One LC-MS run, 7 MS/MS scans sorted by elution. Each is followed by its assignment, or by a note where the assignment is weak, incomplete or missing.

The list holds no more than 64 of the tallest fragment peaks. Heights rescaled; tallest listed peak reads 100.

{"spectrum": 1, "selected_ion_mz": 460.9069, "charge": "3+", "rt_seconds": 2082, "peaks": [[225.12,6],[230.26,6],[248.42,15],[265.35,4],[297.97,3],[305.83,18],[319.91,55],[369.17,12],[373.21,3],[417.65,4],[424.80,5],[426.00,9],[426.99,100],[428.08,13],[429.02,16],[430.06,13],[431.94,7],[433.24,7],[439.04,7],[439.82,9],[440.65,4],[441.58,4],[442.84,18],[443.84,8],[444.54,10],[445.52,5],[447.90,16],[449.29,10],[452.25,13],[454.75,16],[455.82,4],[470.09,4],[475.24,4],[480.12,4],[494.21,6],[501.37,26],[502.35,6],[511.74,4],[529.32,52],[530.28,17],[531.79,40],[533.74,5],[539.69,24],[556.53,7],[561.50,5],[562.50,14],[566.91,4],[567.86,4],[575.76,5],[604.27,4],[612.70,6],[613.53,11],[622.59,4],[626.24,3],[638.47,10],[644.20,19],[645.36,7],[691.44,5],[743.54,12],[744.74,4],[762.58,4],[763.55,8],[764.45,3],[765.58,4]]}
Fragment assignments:
529.32  y_4
644.20  y_5
743.54  y_6
501.37  b_3
638.47  b_4
319.91  b_4^2
369.17  b_5^2
426.99  b_6^2
539.69  b_8^2
502.35  b_3 iso1
530.28  y_4 iso1
645.36  y_5 iso1
Matches:
1) [TMT6plex]-EAAHVDPQ[Deamidated]QR: 70%
2) [TMT6plex]-EAAHVDPQQ[Deamidated]R: 30%
The doubt is over which residue is modified.

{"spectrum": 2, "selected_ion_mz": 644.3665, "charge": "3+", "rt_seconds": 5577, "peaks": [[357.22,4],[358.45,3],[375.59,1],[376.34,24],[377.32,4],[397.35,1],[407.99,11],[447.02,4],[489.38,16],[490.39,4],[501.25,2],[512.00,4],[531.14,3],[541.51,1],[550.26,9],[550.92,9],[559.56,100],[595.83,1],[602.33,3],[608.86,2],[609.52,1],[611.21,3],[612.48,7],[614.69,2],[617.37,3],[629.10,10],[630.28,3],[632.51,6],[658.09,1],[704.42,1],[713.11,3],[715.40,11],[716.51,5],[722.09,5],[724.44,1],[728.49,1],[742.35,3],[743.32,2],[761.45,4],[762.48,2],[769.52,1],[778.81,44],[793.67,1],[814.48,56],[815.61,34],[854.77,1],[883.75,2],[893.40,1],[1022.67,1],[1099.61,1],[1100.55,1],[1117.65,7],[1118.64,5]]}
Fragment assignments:
376.34  y_1
489.38  y_2
617.37  y_3
761.45  y_5
1117.65  y_9
559.56  y_9^2
602.33  b_4
715.40  b_5
814.48  b_6
407.99  b_6^2
722.09  b_13^2
778.81  b_14^2
550.26  y_9-H2O^2
713.11  b_13-H2O^2
377.32  y_1 iso1
490.39  y_2 iso1
716.51  b_5 iso1
762.48  y_5 iso1
815.61  b_6 iso1
1118.64  y_9 iso1
Matches:
1) [TMT6plex]-ATAEIVPGSN[Deamidated]GSQLK[TMT6plex]: 95%

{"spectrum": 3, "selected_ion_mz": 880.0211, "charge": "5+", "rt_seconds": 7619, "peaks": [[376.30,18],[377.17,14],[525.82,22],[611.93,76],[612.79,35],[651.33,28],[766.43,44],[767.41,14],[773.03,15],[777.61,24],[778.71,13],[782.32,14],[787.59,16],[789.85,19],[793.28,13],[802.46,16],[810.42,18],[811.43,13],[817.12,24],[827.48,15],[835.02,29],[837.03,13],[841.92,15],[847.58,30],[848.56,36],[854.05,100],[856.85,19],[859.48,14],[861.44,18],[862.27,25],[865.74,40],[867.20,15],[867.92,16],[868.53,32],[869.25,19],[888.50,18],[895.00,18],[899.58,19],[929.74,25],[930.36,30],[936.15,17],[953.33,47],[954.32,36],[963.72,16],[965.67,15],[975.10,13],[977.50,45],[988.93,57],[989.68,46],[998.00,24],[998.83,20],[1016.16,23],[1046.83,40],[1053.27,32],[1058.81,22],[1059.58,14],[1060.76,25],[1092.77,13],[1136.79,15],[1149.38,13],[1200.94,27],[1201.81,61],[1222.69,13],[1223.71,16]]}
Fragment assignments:
376.30  y_1
651.33  y_3
766.43  y_4
965.67  y_16^2
1016.16  y_17^2
1200.94  y_21^2
793.28  b_5
953.33  b_6
1222.69  b_9
767.41  y_4 iso1
954.32  b_6 iso1
Matches:
1) [TMT6plex]-DFTVTC[Carbamidomethyl]PATPTPTYNVPTTATAGQTVTMDASTTDC[Carbamidomethyl]DK[TMT6plex] isolated at M+1: 90%

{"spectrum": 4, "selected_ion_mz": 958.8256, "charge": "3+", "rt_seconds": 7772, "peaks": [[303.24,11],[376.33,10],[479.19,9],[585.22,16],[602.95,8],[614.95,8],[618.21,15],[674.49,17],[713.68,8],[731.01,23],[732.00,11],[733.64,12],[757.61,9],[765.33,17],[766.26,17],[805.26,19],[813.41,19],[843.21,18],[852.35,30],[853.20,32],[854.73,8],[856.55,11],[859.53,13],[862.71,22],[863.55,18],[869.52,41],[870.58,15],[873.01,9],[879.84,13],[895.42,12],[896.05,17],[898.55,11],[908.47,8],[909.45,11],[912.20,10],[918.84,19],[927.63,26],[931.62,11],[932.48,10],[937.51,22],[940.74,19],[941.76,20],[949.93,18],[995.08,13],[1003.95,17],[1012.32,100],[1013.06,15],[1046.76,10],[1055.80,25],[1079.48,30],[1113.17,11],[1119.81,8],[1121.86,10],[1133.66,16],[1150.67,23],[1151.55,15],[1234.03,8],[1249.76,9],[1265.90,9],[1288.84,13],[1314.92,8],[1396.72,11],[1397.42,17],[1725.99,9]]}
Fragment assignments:
303.24  y_2
618.21  y_5
765.33  y_6
852.35  y_7
1079.48  y_9
1249.76  y_11
1396.72  y_12
869.52  b_6
1150.67  b_9
813.41  b_13^2
898.55  b_15^2
1012.32  b_17^2
1055.80  b_18^2
731.01  b_12-H2O^2
1046.76  b_18-H2O^2
870.58  b_6 iso1
1151.55  b_9 iso1
Matches:
1) [TMT6plex]-SPQVNNPPSNTLFVANLSFEAN[Deamidated]QR: 70%
2) [TMT6plex]-SPQVNNPPSNTLFVANLSFEANQ[Deamidated]R: 15%
3) something else: 15%
The doubt is over which residue is modified.

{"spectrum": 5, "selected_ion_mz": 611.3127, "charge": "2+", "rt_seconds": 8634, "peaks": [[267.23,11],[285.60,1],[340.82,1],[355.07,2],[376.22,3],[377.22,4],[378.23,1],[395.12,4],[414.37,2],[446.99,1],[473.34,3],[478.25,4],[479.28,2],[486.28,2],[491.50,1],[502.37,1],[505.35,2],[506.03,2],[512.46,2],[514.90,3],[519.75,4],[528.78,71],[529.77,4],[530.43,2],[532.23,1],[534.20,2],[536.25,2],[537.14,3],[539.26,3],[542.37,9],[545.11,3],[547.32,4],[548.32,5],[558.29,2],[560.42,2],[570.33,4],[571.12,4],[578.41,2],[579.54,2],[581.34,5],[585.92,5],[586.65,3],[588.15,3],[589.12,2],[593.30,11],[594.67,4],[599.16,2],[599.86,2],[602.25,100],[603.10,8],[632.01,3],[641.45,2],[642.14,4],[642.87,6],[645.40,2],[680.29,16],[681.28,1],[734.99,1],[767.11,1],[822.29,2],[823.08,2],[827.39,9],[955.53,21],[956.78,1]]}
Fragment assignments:
267.23  y_2
395.12  y_3
542.37  y_4
641.45  y_5
581.34  b_3
680.29  b_4
827.39  b_5
955.53  b_6
602.25  p-H2O^2
681.28  b_4 iso1
Matches:
1) [TMT6plex]-M[Oxidation]GFVFQTF: 99%

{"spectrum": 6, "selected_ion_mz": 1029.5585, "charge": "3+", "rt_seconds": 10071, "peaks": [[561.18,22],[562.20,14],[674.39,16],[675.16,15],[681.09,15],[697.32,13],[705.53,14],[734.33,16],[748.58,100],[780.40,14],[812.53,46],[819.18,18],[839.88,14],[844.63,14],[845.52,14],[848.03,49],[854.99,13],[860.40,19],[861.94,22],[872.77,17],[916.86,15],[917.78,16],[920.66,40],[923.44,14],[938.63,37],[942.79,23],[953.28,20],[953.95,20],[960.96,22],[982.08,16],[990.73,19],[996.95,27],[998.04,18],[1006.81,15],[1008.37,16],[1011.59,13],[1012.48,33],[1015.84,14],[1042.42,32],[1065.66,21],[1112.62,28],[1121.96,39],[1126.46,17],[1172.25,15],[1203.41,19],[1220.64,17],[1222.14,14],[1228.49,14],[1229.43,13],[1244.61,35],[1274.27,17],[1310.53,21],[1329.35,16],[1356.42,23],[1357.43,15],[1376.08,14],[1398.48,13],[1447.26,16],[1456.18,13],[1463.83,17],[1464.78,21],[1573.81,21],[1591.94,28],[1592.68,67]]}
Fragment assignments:
674.39  y_4
844.63  y_6
748.58  y_12^2
812.53  y_13^2
848.03  y_14^2
990.73  y_17^2
697.32  b_13^2
1463.83  b_14
1591.94  b_15
1065.66  b_20^2
1121.96  b_21^2
1356.42  b_26^2
Matches:
1) MLVGMVDTIFADVAQPNQAQIVAINAK[TMT6plex]: 90%

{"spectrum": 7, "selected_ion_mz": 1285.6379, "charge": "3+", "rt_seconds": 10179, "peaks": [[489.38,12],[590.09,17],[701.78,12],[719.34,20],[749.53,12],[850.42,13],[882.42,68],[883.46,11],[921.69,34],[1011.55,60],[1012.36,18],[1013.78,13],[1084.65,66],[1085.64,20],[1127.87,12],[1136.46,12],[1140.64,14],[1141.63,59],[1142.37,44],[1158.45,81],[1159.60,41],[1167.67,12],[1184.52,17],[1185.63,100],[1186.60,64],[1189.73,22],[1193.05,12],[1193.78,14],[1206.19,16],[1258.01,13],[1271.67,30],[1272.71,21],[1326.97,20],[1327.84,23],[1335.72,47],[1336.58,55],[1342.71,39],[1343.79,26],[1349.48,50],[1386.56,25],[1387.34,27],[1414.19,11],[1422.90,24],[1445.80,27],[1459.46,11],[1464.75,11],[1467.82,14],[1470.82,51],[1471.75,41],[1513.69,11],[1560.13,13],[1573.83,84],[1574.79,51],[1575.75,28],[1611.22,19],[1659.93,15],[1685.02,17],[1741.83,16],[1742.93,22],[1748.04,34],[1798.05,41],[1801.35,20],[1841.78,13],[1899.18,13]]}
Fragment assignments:
489.38  y_4
719.34  y_6
882.42  y_7
1011.55  y_8
1158.45  y_9
1271.67  y_10
1342.71  y_11
1470.82  y_12
1685.02  y_14
1741.83  y_15
1141.63  y_20^2
1335.72  y_23^2
1386.56  y_24^2
1467.82  y_25^2
749.53  b_4
850.42  b_5
1084.65  b_7
1185.63  b_8
1445.80  b_10
1573.83  b_11
1136.46  b_18^2
1193.05  b_19^2
1349.48  b_22^2
1422.90  b_23^2
1748.04  b_28^2
1140.64  y_9-H2O
1167.67  b_8-H2O
1127.87  b_18-H2O^2
883.46  y_7 iso1
1012.36  y_8 iso1
1085.64  b_7 iso1
1159.60  y_9 iso1
1186.60  b_8 iso1
1272.71  y_10 iso1
1343.79  y_11 iso1
1471.75  y_12 iso1
1574.79  b_11 iso1
Matches:
1) [TMT6plex]-SEW[Trp->Kynurenin]LTAYTPYQPEVSQGTLQALFEYETQVSR: 85%
2) something else: 15%

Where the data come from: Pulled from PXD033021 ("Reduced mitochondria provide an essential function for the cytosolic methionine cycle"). The biological material was derived from Paratrimastix pyriformis. Sample details: material: cells; tmt channels: differential centrifugation subcellular fractions (LOPIT). The digestion used trypsin. MS/MS on Orbitrap Fusion, fragmentation by CID. The fragment scans are low resolution (about ±0.5 m/z).